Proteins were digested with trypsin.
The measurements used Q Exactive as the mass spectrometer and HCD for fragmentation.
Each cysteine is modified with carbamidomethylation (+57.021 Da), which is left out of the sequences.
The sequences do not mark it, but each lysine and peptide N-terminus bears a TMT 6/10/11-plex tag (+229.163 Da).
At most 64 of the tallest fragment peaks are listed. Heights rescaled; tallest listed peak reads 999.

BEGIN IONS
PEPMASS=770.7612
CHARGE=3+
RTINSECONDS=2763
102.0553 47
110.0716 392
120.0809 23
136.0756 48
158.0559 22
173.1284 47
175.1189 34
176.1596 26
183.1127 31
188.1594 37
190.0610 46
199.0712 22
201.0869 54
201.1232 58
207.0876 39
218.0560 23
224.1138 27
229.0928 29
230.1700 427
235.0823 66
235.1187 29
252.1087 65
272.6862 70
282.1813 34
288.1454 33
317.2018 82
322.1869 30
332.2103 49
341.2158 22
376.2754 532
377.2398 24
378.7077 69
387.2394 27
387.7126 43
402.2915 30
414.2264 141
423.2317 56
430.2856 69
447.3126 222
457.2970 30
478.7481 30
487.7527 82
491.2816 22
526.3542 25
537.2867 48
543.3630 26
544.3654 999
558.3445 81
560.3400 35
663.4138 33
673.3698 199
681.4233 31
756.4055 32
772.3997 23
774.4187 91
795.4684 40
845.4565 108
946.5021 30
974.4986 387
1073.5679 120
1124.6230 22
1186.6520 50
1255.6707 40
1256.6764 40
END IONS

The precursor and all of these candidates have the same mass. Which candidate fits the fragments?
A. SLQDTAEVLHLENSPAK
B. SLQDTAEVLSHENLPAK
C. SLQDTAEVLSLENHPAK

C; SLQDTAEVLSLENHPAK. Matched b and y ions by option: 14 for A, 14 for B and 17 for C.

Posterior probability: 0.99
Fragment annotation:
102.0553: imm(E)
110.0716: imm(H)
173.1284: internal LS-CO
183.1127: internal LS-H2O
201.0869: internal AE
201.1232: internal LS
224.1138: internal NH-CO
230.1700: tag ion
235.1187: internal HP
252.1087: internal NH
272.6862: y3^2+
317.2018: b1
341.2158: y4^2+
376.2754: y1
402.2915: a2
430.2856: b2
447.3126: y2
526.3542: y3-H2O
544.3654: y3
558.3445: b3
663.4138: y4-H2O
673.3698: b4
681.4233: y4
756.4055: b5-H2O
774.4187: b5
795.4684: y5
845.4565: b6
946.5021: a7
974.4986: b7
1073.5679: b8
1124.6230: y8
1186.6520: b9
1255.6707: b10-H2O
1256.6764: b10-H2O isotope